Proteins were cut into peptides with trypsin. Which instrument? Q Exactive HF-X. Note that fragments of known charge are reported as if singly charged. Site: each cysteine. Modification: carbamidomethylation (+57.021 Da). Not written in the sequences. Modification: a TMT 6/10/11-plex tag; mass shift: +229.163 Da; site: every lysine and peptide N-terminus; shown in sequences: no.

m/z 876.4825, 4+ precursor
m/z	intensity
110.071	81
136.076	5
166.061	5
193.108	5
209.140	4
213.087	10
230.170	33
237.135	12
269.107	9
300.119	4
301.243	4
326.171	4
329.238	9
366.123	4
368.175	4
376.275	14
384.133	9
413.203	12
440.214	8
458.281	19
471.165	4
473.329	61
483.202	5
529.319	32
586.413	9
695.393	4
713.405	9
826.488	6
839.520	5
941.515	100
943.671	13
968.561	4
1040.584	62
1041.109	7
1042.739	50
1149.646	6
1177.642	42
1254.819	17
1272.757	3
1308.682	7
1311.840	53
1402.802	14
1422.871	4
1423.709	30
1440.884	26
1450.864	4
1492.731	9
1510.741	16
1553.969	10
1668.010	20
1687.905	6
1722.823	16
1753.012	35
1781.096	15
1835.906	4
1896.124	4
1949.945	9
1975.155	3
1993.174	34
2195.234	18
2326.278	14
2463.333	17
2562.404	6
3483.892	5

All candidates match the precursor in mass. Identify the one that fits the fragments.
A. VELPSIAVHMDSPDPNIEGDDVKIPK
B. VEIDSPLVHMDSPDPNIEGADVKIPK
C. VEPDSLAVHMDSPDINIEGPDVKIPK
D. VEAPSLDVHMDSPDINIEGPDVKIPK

D; VEAPSLDVHMDSPDINIEGPDVKIPK.

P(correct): 99%
What each peak is: imm. H (110.071), int(VH-CO) (209.140), int(PD) (213.087), tag ion (230.170), int(VH) (237.135), int(HM) (269.107), int(DSP) (300.119), a1 (301.243), int(PDI) (326.171), b1 (329.238), int(VHM) (368.175), y1 (376.275), int(HMD) (384.133), int(PSLD) (413.203), int(PDIN) (440.214), b2 (458.281), int(HMDS) (471.165), y2 (473.329), int(DVHM) (483.202), b3 (529.319), y3 (586.413), b5-H2O (695.393), b5 (713.405), b6 (826.488), b7 (941.515), y4 (943.671), b8 (1040.584), y5 (1042.739), a9 (1149.646), b9 (1177.642), y7 (1254.819), b10 (1308.682), y8 (1311.840), y9-H2O (1422.871), b11 (1423.709), y9 (1440.884), b12-H2O (1492.731), b12 (1510.741), y10 (1553.969), y11 (1668.010), b14 (1722.823), y12 (1781.096), b15 (1835.906), y13 (1896.124), b16 (1949.945), y14-H2O (1975.155), y14 (1993.174), y16 (2195.234), y17 (2326.278), y18 (2463.333), y19 (2562.404)